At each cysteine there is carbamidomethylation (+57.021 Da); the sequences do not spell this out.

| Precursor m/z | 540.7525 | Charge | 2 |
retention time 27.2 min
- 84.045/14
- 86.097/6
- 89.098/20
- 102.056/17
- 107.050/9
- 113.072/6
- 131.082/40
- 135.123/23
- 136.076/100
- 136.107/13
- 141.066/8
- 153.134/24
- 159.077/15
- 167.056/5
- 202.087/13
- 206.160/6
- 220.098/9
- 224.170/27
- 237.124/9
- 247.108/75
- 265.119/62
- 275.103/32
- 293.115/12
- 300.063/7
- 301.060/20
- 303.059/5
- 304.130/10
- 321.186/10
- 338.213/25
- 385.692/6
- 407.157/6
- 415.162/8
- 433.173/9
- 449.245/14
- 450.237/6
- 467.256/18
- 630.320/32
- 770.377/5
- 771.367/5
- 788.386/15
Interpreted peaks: imm(E-H2O) (84.045) | a1 (102.056) | int. GT-CO (131.082) | y1-H2O (135.123) | imm(Y) (136.076) | y1-NH3 (136.107) | int. GT-H2O (141.066) | y1 (153.134) | int. GT (159.077) | y2-H2O (206.160) | y2 (224.170) | a2 (265.119) | b2-H2O (275.103) | b2 (293.115) | y3-NH3 (321.186) | y3 (338.213) | y7-H2O++ (385.692) | int. YEN (407.157) | b4-H2O (433.173) | y4-H2O (449.245) | y4 (467.256) | y5 (630.320) | y7-H2O (770.377) | y7-NH3 (771.367) | y7 (788.386)
Likeliest peptide: EYGTYENAK[Label:13C(6)]
Confidence: firm, 99%
Formula: C41[13C]6H67N11O18
Theoretical neutral mass: 1079.4867 Da
Matched intensity: 72%
Bonds covered: 6 of 8
Measured neutral mass: 1079.490 Da
Order not shown by the fragments: E1-Y2, G3-T4

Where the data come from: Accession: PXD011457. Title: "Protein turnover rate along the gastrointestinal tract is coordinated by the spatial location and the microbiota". Species: Mus musculus. Protease used: trypsin. Fragmentation = HCD.